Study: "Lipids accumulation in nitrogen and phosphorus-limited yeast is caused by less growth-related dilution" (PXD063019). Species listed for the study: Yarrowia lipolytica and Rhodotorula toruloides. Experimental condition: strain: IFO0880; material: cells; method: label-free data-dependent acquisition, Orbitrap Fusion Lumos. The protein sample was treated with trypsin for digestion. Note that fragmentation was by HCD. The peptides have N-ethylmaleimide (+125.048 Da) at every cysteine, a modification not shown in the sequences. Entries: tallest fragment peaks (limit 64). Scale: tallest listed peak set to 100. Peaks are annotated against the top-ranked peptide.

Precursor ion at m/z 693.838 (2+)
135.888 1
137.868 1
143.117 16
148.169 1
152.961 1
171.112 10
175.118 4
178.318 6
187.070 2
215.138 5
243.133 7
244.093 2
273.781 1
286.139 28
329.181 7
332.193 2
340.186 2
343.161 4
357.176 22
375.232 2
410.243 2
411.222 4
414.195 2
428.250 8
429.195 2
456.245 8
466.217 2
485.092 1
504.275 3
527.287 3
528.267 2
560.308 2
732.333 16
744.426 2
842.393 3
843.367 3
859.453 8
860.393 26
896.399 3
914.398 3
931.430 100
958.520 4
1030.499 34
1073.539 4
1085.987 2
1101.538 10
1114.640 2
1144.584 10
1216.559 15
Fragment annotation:
mz,ion
175.118,y1
375.232,y3
504.275,y4
732.333,y5
860.393,y6
931.430,y7
466.217,y7²⁺
1030.499,y8
1101.538,y9
1216.559,y10
171.112,b2
286.139,b3
357.176,b4
456.245,b5
527.287,b6
842.393,y6-H2O
843.367,y6-NH3
914.398,y7-NH3
143.117,a2
329.181,a4
428.250,a5
187.070,internal DA
Leading candidate: GLDAVAQCESLR
Est. probability: 0.99
Molecular formula: C57H95N17O21S; Calculated mass: 1385.6609 Da; Backbone bonds with an ion: 9 of 11; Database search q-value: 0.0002; Residues the ladder does not order: G1-L2, S10-L11
Probable co-eluting peptide: LEADVDALEVANK (2+, m/z 693.86): b2 243.133, y3 332.193, b4 429.195, b5 528.267, y7 744.426, y8 859.453, y9 958.520, y10 1073.539, y11 1144.584